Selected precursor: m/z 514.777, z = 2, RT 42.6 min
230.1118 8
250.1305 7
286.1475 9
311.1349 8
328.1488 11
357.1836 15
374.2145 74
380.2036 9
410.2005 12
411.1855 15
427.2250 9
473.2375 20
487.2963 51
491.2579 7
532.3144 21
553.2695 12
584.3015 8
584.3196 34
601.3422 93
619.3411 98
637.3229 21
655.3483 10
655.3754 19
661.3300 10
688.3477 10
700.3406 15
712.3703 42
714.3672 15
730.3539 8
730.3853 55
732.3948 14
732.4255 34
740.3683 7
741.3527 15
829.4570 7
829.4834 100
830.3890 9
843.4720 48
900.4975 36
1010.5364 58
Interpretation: QGLENIAQR
Probability: 99%
Modified residues: none
Molecular formula: C42H73N15O15
Monoisotopic mass: 1027.5411 Da
Intensity explained: 49%
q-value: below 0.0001
Protein match: Mitochondrial inner membrane m-AAA protease component yta12 (yta12, Q9HGM3)
Position in protein: 708-716
Species: Schizosaccharomyces pombe
Peak assignments: 601.34 = y5; 374.21 = y3; 730.39 = y6; 487.30 = y4; 843.47 = y7; 712.37 = y6-H2O; 900.50 = y8; 584.32 = y5-NH3; 637.32 = b6-H2O; 357.18 = y3-NH3; 411.19 = b4-NH3; 410.20 = b4-H2O; 655.35 = b6; 286.15 = y2-NH3

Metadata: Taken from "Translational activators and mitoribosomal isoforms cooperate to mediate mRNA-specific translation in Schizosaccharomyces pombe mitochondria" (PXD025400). The sample was sourced from Schizosaccharomyces pombe 927. Recorded for this sample: material: mitochondria; extract: anti-cMyc immunoprecipitate. Proteolysis was carried out with trypsin. Instrument = timsTOF Pro.